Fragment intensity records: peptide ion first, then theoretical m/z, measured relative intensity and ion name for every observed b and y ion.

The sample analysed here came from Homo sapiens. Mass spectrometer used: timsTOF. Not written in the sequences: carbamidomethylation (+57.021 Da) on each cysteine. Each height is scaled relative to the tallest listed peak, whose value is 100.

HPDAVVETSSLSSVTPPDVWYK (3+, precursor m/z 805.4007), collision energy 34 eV
(425.209 54) <b8^2>
(503.256 44) <y8^2>
(520.251 62) <b5>
(568.783 60) <b11^2>
(596.306 16) <y10^2>
(612.299 60) <b12^2>
(696.364 62) <y12^2>
(705.349 52) <b14^2>
(710.351 75) <y5>
(748.362 20) <b7>
(755.873 58) <b15^2>
(804.399 100) <b16^2>
(807.404 46) <y6>
(833.920 33) <y15^2>
(849.410 53) <b8>
(898.441 42) <y16^2>
(904.456 98) <y7>
(910.439 38) <b18^2>
(1005.504 53) <y8>
(1023.474 37) <b10>
(1104.572 25) <y9>
(1191.604 35) <y10>
(1278.636 37) <y11>
(1409.691 23) <b14>
(1510.738 21) <b15>

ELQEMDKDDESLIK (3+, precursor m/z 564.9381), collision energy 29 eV
(243.134 8) <b2>
(260.197 13) <y2>
(295.181 4) <y5^2>
(352.695 4) <y6^2>
(371.193 5) <b3>
(373.281 7) <y3>
(410.208 4) <y7^2>
(460.313 17) <y4>
(474.256 33) <y8^2>
(500.235 3) <b4>
(531.769 54) <y9^2>
(552.729 4) <b9^2>
(589.356 20) <y5>
(597.290 72) <y10^2>
(617.251 2) <b10^2>
(631.276 2) <b5>
(660.767 4) <b11^2>
(661.811 100) <y11^2>
(704.383 18) <y6>
(717.309 36) <b12^2>
(725.840 88) <y12^2>
(746.303 2) <b6>
(773.851 2) <b13^2>
(782.382 14) <y13^2>
(819.409 28) <y7>
(874.398 1) <b7>
(947.504 11) <y8>
(989.424 2) <b8>
(1062.531 14) <y9>
(1193.572 5) <y10>
(1320.526 3) <b11>
(1322.614 2) <y11>

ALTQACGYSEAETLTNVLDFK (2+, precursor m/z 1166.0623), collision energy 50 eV
(294.181 88) <y2>
(409.208 79) <y3>
(414.235 58) <b4>
(485.272 63) <b5>
(522.292 96) <y4>
(621.361 75) <y5>
(702.324 100) <b7>
(735.404 42) <y6>
(836.451 77) <y7>
(865.387 66) <b8>
(949.535 32) <y8>
(952.419 49) <b9>
(1050.583 47) <y9>
(1179.626 67) <y10>
(1250.663 71) <y11>
(1281.542 41) <b12>
(1466.737 36) <y13>